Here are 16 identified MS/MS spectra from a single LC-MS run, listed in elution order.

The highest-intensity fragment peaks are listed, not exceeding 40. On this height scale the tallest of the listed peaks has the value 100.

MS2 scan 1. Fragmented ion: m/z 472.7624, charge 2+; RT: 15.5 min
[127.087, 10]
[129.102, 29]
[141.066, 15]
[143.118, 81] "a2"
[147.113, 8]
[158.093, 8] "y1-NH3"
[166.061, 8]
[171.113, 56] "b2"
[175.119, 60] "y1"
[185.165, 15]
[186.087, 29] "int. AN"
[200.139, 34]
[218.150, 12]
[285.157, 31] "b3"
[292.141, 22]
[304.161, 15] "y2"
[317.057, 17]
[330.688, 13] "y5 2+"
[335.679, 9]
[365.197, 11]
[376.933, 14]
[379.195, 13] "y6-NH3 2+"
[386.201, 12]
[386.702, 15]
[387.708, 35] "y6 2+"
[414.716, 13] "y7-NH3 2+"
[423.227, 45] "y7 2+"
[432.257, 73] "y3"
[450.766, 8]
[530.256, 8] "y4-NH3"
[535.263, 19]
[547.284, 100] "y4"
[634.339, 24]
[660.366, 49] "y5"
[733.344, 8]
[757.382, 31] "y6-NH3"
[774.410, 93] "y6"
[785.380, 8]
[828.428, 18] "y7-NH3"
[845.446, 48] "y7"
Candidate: VANIDKER
Confidence in the match: very strong, 99%

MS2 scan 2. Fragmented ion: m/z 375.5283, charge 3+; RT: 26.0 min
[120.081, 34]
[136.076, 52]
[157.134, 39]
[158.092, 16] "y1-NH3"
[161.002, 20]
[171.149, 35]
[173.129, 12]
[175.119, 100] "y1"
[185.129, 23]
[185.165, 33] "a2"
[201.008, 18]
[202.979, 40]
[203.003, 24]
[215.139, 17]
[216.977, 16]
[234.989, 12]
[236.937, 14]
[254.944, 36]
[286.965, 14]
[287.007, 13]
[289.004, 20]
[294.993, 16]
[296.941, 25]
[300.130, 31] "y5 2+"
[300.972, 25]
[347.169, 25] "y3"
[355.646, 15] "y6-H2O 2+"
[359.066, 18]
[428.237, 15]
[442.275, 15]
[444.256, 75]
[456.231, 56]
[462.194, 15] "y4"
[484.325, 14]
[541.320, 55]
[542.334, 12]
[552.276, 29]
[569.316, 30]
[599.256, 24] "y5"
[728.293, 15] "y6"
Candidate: VIALEHDGDR
Confidence in the match: very strong, 99%

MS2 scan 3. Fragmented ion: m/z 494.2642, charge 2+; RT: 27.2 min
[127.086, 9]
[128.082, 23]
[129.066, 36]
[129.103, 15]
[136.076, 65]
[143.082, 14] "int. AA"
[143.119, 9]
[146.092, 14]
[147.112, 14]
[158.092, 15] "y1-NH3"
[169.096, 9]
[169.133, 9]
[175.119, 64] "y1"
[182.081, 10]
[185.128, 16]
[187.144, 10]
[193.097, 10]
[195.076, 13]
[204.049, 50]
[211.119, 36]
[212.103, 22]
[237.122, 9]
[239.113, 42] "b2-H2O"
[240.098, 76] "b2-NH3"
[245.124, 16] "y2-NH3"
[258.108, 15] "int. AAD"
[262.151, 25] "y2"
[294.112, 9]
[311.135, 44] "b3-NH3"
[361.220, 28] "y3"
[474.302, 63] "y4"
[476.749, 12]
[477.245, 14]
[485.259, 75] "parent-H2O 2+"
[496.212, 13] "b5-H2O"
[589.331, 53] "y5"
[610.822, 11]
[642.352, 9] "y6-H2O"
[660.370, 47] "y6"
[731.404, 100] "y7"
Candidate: QQAADLVSR
Confidence in the match: very strong, 99%

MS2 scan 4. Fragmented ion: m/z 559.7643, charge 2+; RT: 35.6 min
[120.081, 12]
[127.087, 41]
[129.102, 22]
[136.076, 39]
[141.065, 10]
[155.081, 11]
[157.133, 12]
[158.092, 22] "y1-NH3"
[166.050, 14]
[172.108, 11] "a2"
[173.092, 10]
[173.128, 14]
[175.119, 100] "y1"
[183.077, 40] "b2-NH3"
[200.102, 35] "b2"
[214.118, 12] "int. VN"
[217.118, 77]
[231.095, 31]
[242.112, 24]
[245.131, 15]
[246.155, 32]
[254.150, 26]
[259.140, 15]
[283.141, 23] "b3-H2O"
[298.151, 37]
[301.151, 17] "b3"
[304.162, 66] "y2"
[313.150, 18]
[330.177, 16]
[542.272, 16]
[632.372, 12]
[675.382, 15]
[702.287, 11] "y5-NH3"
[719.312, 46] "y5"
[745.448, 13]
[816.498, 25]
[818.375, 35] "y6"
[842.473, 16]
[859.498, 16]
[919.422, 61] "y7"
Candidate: AQTVNWDER
Confidence in the match: very strong, 99%

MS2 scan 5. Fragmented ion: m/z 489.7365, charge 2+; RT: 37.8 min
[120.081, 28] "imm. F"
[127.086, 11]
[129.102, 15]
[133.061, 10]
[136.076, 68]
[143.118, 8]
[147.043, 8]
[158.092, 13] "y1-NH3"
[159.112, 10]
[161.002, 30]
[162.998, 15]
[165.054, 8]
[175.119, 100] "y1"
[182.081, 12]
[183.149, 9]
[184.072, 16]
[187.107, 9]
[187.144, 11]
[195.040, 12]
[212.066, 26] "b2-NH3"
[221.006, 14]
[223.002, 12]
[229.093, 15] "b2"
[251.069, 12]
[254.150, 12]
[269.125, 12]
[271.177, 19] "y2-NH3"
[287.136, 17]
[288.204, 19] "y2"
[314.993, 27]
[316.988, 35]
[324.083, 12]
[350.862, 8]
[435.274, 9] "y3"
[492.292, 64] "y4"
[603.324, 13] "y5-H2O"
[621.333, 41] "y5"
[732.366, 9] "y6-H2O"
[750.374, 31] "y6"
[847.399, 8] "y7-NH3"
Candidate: NNEEGFLR
Confidence in the match: very strong, 99%

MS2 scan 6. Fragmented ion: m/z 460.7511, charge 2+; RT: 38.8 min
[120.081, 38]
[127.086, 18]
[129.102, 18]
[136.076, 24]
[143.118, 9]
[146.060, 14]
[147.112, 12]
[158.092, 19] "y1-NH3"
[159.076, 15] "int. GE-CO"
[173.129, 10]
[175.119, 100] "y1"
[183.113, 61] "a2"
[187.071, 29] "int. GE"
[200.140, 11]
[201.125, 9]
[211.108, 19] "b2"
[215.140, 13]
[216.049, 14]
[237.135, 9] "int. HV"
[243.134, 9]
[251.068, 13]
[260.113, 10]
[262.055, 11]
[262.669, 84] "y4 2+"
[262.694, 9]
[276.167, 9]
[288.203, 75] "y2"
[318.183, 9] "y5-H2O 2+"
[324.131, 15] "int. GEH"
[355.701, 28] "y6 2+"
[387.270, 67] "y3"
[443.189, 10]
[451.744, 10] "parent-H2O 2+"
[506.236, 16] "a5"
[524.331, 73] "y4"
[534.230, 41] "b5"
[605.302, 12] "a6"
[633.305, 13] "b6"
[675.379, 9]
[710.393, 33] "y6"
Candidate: (pyro)-QVGEHVLR
Confidence in the match: very strong, 99%

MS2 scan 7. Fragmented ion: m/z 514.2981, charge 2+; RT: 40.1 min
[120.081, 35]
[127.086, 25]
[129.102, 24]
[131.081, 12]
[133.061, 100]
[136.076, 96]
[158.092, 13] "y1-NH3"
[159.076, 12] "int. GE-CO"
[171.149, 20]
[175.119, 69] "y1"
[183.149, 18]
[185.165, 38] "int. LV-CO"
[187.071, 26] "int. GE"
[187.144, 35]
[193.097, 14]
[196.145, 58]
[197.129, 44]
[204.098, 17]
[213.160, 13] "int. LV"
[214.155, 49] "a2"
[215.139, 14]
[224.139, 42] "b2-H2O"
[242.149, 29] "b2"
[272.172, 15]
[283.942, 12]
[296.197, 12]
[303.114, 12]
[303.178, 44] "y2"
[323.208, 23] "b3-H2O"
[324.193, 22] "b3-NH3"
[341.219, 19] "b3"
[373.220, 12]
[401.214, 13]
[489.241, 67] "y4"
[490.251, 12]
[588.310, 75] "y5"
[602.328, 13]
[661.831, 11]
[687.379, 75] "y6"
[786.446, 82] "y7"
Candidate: QLVVVGEQR
Confidence in the match: very strong, 99%

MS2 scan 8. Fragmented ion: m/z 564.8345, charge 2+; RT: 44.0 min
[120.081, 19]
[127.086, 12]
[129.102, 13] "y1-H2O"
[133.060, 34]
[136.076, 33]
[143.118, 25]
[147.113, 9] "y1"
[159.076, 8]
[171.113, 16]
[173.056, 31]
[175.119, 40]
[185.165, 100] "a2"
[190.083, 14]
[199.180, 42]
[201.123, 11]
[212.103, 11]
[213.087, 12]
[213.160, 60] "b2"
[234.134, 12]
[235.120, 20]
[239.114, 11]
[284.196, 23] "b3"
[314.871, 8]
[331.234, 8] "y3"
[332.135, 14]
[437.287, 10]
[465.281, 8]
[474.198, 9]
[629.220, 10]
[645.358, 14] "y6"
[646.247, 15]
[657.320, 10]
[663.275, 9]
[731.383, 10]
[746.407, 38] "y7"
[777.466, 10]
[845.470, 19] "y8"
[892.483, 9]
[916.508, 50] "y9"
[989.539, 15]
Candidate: IVAVTGQEALK
Confidence in the match: very strong, 99%

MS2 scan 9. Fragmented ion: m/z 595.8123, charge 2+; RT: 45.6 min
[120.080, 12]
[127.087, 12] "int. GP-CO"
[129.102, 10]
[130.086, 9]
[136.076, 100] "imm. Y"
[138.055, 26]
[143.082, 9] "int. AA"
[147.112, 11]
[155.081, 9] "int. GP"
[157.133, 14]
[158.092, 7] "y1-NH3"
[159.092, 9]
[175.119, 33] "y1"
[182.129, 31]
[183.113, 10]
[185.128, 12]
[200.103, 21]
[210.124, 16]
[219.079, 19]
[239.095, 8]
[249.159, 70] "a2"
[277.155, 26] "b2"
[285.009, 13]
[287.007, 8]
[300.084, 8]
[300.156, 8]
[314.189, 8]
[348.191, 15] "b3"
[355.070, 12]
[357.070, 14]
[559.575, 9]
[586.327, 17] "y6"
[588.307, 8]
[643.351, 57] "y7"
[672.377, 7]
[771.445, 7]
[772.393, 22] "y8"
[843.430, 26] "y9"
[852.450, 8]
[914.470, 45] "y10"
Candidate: LYAAEGPSLGGR
Confidence in the match: very strong, 99%

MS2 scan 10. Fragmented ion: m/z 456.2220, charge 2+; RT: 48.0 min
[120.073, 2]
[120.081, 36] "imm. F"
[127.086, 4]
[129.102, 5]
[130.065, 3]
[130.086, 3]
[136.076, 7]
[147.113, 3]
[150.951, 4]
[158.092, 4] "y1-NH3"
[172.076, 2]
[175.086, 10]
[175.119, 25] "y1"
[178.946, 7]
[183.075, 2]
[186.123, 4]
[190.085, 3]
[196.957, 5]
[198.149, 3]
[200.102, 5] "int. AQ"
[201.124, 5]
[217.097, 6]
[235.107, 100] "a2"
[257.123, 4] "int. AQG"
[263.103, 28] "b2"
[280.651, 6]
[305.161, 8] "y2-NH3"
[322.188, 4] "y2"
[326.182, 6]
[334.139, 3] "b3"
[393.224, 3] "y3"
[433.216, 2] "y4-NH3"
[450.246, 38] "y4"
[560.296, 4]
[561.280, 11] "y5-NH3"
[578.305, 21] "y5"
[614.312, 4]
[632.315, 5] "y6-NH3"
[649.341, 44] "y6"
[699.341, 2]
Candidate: DFAQGAFR
Confidence in the match: very strong, 99%

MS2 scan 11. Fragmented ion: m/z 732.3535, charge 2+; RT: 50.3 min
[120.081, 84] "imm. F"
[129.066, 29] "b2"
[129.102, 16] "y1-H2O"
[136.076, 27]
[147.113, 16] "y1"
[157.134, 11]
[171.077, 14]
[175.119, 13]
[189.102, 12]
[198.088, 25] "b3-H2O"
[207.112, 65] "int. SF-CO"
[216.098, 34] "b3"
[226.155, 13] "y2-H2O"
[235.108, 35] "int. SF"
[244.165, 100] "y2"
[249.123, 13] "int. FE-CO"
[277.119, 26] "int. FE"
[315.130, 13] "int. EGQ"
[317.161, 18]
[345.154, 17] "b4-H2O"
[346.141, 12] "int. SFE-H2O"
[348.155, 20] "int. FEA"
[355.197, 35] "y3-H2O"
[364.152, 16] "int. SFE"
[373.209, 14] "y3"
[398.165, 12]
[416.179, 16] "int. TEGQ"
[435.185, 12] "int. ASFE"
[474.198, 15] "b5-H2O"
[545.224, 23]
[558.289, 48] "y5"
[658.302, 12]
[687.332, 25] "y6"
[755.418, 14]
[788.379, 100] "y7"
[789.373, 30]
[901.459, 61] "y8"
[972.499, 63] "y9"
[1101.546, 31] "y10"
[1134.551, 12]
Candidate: GASFEAITEGQEPK
Confidence in the match: very strong, 99%

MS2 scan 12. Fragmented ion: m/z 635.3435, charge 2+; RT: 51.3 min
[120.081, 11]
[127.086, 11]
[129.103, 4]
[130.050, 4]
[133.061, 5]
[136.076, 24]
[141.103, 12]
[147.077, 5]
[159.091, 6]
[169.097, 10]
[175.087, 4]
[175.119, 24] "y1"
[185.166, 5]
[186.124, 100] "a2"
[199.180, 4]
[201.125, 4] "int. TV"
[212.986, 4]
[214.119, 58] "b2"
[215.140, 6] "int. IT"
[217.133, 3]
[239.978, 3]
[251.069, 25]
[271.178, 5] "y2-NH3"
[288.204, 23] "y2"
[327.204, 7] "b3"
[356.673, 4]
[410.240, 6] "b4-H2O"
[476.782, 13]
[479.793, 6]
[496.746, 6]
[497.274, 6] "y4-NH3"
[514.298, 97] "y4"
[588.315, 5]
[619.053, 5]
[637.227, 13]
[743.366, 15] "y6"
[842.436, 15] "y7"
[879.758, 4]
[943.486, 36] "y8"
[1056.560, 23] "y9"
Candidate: NVITVNDPEIR
Confidence in the match: very strong, 99%

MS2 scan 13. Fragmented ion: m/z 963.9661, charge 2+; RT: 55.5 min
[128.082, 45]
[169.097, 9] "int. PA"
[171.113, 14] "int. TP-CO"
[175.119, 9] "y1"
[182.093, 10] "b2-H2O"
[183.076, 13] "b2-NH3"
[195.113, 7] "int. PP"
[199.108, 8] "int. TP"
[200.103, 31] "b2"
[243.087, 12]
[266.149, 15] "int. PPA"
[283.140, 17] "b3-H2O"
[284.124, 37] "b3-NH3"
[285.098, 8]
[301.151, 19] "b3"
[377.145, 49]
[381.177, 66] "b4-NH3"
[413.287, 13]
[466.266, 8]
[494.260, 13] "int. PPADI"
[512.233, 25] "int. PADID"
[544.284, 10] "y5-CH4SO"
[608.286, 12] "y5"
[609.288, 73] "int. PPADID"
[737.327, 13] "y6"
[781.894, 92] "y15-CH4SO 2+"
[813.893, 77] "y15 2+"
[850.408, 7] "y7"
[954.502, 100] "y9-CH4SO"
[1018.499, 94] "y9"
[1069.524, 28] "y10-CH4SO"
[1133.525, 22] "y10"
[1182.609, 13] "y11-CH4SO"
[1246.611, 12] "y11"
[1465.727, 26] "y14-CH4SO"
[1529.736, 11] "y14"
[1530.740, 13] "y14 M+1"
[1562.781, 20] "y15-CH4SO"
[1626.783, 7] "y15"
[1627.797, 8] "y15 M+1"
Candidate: QATPPADIDPALETM(ox)ANR
Confidence in the match: very strong, 99%

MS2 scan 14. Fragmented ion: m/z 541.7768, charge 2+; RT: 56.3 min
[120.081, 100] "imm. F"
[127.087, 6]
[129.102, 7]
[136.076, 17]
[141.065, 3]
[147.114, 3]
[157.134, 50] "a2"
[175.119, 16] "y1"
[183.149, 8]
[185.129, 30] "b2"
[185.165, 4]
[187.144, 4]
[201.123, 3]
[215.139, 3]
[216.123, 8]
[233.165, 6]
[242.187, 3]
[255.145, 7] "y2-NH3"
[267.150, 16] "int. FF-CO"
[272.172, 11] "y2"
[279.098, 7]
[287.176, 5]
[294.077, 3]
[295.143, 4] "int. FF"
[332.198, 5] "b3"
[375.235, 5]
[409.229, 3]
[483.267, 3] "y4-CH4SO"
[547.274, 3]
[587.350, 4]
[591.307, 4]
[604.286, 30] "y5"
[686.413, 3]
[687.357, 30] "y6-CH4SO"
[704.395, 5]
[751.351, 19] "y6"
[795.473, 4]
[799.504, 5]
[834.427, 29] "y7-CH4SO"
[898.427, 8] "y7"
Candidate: ALFFGM(ox)QPR
Confidence in the match: very strong, 99%

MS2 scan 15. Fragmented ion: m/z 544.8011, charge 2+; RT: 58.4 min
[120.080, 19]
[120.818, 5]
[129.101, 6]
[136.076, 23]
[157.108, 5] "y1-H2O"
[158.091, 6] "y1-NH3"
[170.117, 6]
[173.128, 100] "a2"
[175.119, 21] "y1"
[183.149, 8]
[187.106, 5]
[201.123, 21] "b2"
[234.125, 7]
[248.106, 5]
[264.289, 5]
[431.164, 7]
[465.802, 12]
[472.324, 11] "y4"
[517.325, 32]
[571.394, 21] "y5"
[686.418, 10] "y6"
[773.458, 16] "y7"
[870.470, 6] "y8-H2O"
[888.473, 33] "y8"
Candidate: SLDSDVLLAR
Confidence in the match: very strong, 99%

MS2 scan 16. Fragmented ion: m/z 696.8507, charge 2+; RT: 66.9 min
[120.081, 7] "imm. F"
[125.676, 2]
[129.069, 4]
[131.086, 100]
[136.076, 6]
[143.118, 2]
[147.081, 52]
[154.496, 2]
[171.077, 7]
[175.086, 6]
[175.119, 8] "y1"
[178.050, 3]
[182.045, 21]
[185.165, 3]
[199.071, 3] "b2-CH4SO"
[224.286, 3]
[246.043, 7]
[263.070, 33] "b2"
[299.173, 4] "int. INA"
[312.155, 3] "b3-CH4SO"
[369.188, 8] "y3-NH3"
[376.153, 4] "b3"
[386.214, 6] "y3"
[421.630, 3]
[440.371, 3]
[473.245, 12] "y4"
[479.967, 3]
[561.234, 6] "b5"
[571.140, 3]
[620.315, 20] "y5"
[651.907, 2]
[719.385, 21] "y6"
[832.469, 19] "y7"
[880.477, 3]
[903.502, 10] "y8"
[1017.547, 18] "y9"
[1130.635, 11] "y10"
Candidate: DM(ox)INALVFSPNR
Confidence in the match: very strong, 99%

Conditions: Protein digestion was performed with trypsin.